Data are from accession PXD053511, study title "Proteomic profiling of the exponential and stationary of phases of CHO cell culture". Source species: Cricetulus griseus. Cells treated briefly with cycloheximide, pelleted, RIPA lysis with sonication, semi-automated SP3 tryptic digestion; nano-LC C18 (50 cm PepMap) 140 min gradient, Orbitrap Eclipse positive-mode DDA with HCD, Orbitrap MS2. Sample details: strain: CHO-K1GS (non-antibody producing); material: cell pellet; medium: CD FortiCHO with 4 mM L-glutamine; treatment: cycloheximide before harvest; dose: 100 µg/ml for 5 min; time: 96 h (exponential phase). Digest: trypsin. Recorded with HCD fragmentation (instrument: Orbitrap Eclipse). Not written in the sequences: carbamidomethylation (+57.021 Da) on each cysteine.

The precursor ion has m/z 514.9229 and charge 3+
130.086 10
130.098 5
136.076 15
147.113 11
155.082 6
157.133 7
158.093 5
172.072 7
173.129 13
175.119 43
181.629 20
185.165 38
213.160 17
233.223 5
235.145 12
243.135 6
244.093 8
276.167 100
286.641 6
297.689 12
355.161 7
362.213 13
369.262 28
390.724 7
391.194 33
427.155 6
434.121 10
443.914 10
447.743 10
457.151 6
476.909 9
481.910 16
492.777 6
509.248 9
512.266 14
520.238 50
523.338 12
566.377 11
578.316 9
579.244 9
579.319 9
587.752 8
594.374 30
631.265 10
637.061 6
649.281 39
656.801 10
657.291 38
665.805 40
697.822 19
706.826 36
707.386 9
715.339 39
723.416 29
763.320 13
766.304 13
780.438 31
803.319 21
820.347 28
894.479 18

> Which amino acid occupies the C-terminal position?
Arginine, i.e. R.

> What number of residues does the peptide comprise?
14 residues in total.

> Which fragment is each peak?
y1+ +R = 175.12, y2+ +T = 276.17, y3+ +D = 391.19, y4+ +E = 520.24, y5+ +E = 649.28, y6+ +N = 763.32, y7+ +G = 820.35, y11++ = 587.75, y12++ +R = 665.81, y13++ +V = 715.34, b2+ +IV = 213.16, b3+ +R = 369.26, b5+ +PG = 523.34, b6+ +A = 594.37, b6++ = 297.69, b7+ +E = 723.42, b7++ = 362.21, b8+ +G = 780.44, b8++ = 390.72, b9+ +N = 894.48, b9++ = 447.74, b10++ +E = 512.27, y1-NH3+ = 158.09, y5-H2O+ = 631.27, y7-NH3+ = 803.32, y11-NH3++ = 579.24, y12-H2O++ = 656.80, y12-NH3++ = 657.29, y13-NH3++ = 706.83, a2+ = 185.17, a6+ = 566.38, prec-NH3+++ = 509.25, int PG = 155.08, int GN = 172.07, int NE = 244.09, int PGAE = 355.16

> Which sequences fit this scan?
* IVRPGAEGNEEDTR - confident